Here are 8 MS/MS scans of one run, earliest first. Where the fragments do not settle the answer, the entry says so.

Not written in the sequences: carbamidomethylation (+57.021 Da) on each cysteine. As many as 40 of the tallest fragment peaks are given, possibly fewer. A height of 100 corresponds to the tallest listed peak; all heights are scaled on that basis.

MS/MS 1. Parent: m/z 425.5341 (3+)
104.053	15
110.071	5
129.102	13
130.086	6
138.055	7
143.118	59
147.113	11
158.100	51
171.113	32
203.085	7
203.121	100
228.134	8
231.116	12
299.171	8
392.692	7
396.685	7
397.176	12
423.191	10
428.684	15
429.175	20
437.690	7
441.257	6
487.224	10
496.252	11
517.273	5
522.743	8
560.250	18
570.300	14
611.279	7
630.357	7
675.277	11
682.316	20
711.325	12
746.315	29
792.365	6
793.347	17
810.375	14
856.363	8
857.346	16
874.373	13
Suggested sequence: MVAVQADHM(+15.99)EK - 99%
Precursor error: +0.8 ppm | Cleavages seen: 8 of 10 | Residues whose order the peaks leave open: M1-V2, M9-E10
Interpreted peaks: y1 +K = 147.113; y3 +M(+15.99)E = 423.191; y4 +H = 560.250; y5 +D = 675.277; y6 +A = 746.315; y7 +Q = 874.373; y7(2+) = 437.690; y8(2+) +V = 487.224; y9(2+) +A = 522.743; b2 +MV = 231.116; y1-H2O = 129.102; y1-NH3 = 130.086; y4-CH4SO = 496.252; y5-CH4SO = 611.279; y6-CH4SO = 682.316; y7-CH4SO = 810.375; y7-H2O = 856.363; y7-NH3 = 857.346; y7-H2O(2+) = 428.684; y7-NH3(2+) = 429.175; a2 = 203.121; int(VA-CO) = 143.118; int(VA) = 171.113; int(VQ) = 228.134; int(AVQ) = 299.171; imm M = 104.053; imm H = 110.071

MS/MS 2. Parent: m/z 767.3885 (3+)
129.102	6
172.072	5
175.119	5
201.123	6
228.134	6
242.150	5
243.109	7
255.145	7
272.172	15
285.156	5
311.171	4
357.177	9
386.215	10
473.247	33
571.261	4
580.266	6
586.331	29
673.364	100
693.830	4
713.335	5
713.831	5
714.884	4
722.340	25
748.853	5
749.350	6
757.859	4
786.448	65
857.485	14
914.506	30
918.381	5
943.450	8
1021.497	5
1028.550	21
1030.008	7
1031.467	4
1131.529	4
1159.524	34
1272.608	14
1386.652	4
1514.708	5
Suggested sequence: AGIDVERSDSELNGALSLSNPR - 99%
Precursor error: +1.4 ppm | Cleavages seen: 14 of 21 | Residues whose order the peaks leave open: A1-I3, V5-D9, S10-E11
Interpreted peaks: y1 +R = 175.119; y2 +P = 272.172; y3 +N = 386.215; y4 +S = 473.247; y5 +L = 586.331; y6 +S = 673.364; y7 +L = 786.448; y8 +A = 857.485; y9 +G = 914.506; y10 +N = 1028.550; y19(2+) = 1030.008; b3 +AGI = 242.150; b4 +D = 357.177; b9 = 943.450; b11 +SE = 1159.524; b11(2+) = 580.266; b12 +L = 1272.608; b13 +N = 1386.652; b13(2+) = 693.830; b14(2+) +G = 722.340; b15 +A = 1514.708; b15(2+) = 757.859; y2-NH3 = 255.145; y5-NH3(2+) = 285.156; y19-NH3(2+) = 1021.497; b11-H2O(2+) = 571.261; b14-H2O(2+) = 713.335; b14-NH3(2+) = 713.831; b15-H2O(2+) = 748.853; b15-NH3(2+) = 749.350; a11 = 1131.529; int(NG) = 172.072; int(LS) = 201.123; int(LN) = 228.134; int(NGA) = 243.109

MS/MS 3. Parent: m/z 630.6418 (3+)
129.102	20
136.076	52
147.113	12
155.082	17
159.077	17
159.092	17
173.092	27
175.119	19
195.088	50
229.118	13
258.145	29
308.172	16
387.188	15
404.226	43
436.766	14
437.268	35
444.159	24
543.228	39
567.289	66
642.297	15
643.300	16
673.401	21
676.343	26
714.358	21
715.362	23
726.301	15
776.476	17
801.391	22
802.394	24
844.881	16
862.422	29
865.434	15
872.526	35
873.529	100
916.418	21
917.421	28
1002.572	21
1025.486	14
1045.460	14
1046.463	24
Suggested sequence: GHLGPFANAYWGHATYK - 90%
Precursor error: +1.4 ppm | Cleavages seen: 6 of 16 | Residues whose order the peaks leave open: G1-H2, G4-A9, G12-Y16
Interpreted peaks: y1 +K = 147.113; y6 = 676.343; y7 +W = 862.422; y8 +Y = 1025.486; b2 +GH = 195.088; b3 +L = 308.172; b9 = 865.434; y1-H2O = 129.102; imm Y = 136.076; imm W = 159.092

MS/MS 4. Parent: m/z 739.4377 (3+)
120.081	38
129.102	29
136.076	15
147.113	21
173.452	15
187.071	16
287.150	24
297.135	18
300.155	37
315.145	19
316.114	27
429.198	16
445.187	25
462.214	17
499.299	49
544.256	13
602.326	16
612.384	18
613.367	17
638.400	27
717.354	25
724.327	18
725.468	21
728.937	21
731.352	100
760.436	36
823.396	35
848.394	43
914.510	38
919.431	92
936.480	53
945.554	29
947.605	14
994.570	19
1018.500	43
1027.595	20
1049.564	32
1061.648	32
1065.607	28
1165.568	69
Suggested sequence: KVNSAIFPGIQGGPLVHVIAAK - 90%
Precursor error: +3.2 ppm | Cleavages seen: 8 of 21 | Residues whose order the peaks leave open: K1-I6, P8-G9, P14-V16, H17-A21
Interpreted peaks: y1 +K = 147.113; y6 = 638.400; y9 +PLV = 947.605; y11 +GG = 1061.648; y15(2+) = 728.937; b6 = 613.367; b7 +F = 760.436; b9 +PG = 914.510; b10 +I = 1027.595; y1-H2O = 129.102; imm F = 120.081
Further peaks fit a co-eluting peptide: QWFVAMDEAIGGR/2 at m/z 740.36, with b2 = 315.145; b3 = 462.214; y6 = 602.326; y7 = 717.354; y8 = 848.394; y9 = 919.431; y10 = 1018.500; y11 = 1165.568

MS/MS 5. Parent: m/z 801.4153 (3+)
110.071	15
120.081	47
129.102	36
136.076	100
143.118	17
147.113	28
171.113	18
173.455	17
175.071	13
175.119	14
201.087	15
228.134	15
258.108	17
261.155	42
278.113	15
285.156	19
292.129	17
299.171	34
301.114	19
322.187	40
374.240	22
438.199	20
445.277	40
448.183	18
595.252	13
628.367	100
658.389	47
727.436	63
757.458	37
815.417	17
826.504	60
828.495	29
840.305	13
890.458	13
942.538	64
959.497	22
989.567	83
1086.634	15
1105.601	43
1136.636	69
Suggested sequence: GLQWPVHTEDTPILHQLDFR - 90%
Precursor error: +2.6 ppm | Cleavages seen: 6 of 19 | Residues whose order the peaks leave open: G1-L2, P5-L14, H15-D18
Interpreted peaks: y1 +R = 175.119; y2 +F = 322.187; y6 = 815.417; y16(2+) = 959.497; b2 +GL = 171.113; b3 +Q = 299.171; a2 = 143.118; imm H = 110.071; imm F = 120.081
Further peaks fit a co-eluting peptide: SSTSM(+15.99)SADGPMNLYNAVNVAINK/3 at m/z 800.71, with y1 = 147.113; b2 = 175.071; y2 = 261.155; y3 = 374.240; y4 = 445.277; y6 = 658.389; y7 = 757.458; y8 = 828.495; b9 = 840.305; y9 = 942.538; y10 = 1105.601

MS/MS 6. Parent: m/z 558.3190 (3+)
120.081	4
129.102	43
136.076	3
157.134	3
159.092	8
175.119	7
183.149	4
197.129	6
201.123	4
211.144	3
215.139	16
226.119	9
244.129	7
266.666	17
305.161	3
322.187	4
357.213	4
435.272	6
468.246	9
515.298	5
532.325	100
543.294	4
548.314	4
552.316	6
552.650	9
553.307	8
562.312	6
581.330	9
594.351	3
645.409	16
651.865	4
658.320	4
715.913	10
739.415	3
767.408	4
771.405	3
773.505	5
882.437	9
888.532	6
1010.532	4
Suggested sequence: EIKDLWDKLPIFR - 99%
Precursor error: +0.2 ppm | Cleavages seen: 10 of 12 | Residues whose order the peaks leave open: E1-I2, L5-W6
Interpreted peaks: y1 +R = 175.119; y2 +F = 322.187; y3 +I = 435.272; y4 +P = 532.325; y4(2+) = 266.666; y5 +L = 645.409; y6 +K = 773.505; y7 +D = 888.532; y9(2+) +LW = 594.351; y10(2+) +D = 651.865; y11(2+) +K = 715.913; y2-NH3 = 305.161; y4-NH3 = 515.298; b4-H2O = 468.246; b5-H2O = 581.330; b6-H2O = 767.408; b7-H2O = 882.437; b8-H2O = 1010.532; b9-H2O(2+) = 562.312; a2 = 215.139; p-H2O(3+) = 552.316; int(LP-CO) = 183.149; int(LP) = 211.144; int(KD) = 244.129; int(IKD) = 357.213; int(KDLW) = 543.294; imm F = 120.081; imm W = 159.092; p-H2O(3+) 13C = 552.650

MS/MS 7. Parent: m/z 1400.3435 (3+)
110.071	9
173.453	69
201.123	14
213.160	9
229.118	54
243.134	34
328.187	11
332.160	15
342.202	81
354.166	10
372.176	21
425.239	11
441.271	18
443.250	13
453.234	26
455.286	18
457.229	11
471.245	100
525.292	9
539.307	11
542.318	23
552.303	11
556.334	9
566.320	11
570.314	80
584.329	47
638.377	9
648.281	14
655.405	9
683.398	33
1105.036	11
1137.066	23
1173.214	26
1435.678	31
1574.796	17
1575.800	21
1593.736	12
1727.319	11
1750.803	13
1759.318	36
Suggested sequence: VELEVLPAYM(+15.99)NAPDAMADDAIEIHPGTPNVYFTNHISK - 35%; else VELEVLPAYMNAPDAM(+15.99)ADDAIEIHPGTPNVYFTNHISK - 25%
The fragments leave the site open.
Interpreted peaks for the first candidate: y14 = 1574.796; b2 +VE = 229.118; b3 +L = 342.202; b4 +E = 471.245; b5 +V = 570.314; b6 +L = 683.398; b4-H2O = 453.234; b5-H2O = 552.303; a2 = 201.123; a4 = 443.250; a5 = 542.318; a6 = 655.405; int(VL) = 213.160; int(EL) = 243.134; int(PAY) = 332.160; int(ELE-H2O) = 354.166; int(ELE) = 372.176; int(LEVL) = 455.286; imm H = 110.071; y14 13C = 1575.800

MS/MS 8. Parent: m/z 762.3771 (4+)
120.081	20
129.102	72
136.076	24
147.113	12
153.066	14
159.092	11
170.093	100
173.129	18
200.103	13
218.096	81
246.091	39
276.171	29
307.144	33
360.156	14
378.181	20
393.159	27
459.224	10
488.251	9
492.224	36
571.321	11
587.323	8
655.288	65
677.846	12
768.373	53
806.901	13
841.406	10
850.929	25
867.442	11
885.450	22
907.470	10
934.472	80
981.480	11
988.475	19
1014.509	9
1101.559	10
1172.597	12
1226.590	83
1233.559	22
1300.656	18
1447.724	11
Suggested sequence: NMFIRPSEEELAQFKPDFVLYNACK - 99%
Precursor error: +2.1 ppm | Cleavages seen: 14 of 24 | Residues whose order the peaks leave open: N1-M2, I4-E10, A12-F14, P16-D17
Interpreted peaks: y1 +K = 147.113; y2 +C = 307.144; y3 +A = 378.181; y4 +N = 492.224; y5 +Y = 655.288; y6 +L = 768.373; y7 +V = 867.442; y8 +F = 1014.509; y10 +PD = 1226.590; y11(2+) +K = 677.846; y14(2+) +AQF = 850.929; y15(2+) +L = 907.470; y22(3+) = 885.450; y23(3+) +F = 934.472; b2 +NM = 246.091; b3 +F = 393.159; b10 = 1233.559; y1-H2O = 129.102; y13-NH3(2+) = 806.901; a2 = 218.096; int(AQ) = 200.103; int(FK) = 276.171; int(PDF) = 360.156; int(PDFV) = 459.224; int(FKPD) = 488.251; imm F = 120.081; imm Y = 136.076

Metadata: The study covers Sulfurospirillum multivorans and Sulfurospirillum cavolei NBRC 109482. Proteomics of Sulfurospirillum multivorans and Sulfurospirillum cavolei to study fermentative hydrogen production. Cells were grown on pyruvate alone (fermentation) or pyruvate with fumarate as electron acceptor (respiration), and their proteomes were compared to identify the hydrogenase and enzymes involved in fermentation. Digestion was done with trypsin. Mass spectrometer: Orbitrap Fusion. Fragmentation method: HCD.